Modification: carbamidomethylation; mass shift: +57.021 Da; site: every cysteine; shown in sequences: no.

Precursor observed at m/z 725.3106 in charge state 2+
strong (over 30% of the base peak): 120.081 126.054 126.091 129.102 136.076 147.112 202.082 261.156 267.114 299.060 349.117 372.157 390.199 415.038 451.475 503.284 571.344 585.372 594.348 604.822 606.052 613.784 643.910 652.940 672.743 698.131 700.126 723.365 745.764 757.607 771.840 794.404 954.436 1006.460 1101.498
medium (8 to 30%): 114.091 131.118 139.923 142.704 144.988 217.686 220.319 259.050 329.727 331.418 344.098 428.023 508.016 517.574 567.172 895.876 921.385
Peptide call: SNM[Oxidation]FCAGYLEGGK
ID confidence: 0.99
Modifications: oxidation on M3
Formula: C61H92N16O21S2
Calculated mass: 1448.6064 Da
Error: +0.1 ppm
Bond coverage: 9 of 12
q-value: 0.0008
Species: Bos taurus
Observed mass: 1448.607 Da
Cleavage: one end was not made by the enzyme
Order not fixed by the main ion series: S1-N2, G7-Y8
Annotation: y1 at 147.112 | y3 at 261.156 | y4 at 390.199 | y5 at 503.284 | y7 at 723.365 | y8 at 794.404 | y9 at 954.436 | y10 at 1101.498 | b2 at 202.082 | b3 at 349.117 | y1-18 at 129.102 | imm(F) at 120.081 | imm(Y) at 136.076

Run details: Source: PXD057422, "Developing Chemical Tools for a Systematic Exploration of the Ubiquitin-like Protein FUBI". The origin of the sample is Homo sapiens. Conditions of this sample: strain: HEK293T; material: cell lysate pulldown; extract: neutravidin affinity pulldown. Proteolytic enzyme: trypsin. Data were collected on Orbitrap Exploris 480. The software merged each recognised isotope cluster into one peak at charge 1.